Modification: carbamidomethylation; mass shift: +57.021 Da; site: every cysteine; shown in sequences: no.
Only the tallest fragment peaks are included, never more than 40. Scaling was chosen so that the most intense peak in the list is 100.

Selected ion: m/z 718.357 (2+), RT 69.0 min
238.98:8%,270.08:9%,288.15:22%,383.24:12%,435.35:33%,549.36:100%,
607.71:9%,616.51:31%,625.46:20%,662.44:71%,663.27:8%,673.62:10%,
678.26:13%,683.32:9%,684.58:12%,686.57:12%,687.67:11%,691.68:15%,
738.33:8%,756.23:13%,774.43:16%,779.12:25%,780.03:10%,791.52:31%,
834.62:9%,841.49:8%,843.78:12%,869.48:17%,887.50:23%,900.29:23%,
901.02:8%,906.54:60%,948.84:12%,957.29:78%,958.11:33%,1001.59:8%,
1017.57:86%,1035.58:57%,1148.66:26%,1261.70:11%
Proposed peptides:
* ADTLT(+27.99)DEINFLR, probability 0.90
Elemental formula: C62H98N16O23
Share of listed intensity explained: 57%
Cleavages seen: 9 of 11
Fragment matches:
ion	m/z
b3-H2O	270.08
b3	288.15
b4-H2O	383.24
y3	435.35
y4	549.36
y10-H2O++	616.51
y10++	625.46
y5	662.44
y5 isotope	663.27
b7 or y6-NH3	774.43
y6	791.52
b8-H2O	869.48
b8	887.50
y7	906.54
b9	1001.59
y8	1035.58
y9	1148.66
b11	1261.70

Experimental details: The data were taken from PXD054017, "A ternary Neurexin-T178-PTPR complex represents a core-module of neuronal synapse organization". Organisms in this study: Mus musculus and Rattus norvegicus. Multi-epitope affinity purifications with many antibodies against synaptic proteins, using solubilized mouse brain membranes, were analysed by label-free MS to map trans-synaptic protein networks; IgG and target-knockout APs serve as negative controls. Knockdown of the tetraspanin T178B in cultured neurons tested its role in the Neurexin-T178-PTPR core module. Experimental condition: material: brain membrane fraction; treatment: affinity purification with anti-XKR6; method: Orbitrap Elite, CID top10. Enzyme: trypsin. Low-resolution MS/MS; allow 0.5 m/z on fragment masses.